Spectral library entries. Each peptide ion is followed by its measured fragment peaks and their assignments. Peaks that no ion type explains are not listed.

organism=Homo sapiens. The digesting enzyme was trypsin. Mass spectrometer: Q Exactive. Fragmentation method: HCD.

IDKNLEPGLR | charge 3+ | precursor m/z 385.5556
84.045 8 imm. E-H2O
84.081 28 imm. K-NH3
86.097 100 imm. L/I
102.055 11 imm. E
175.119 13 y1
221.642 15 y4 2+
345.224 8 y3
425.250 4 y4-NH3
442.277 57 y4
471.256 4 b4
521.289 6 y9 2+
571.318 3 y5
584.342 4 b5
798.445 5 y7
Conf.: near certain, 99%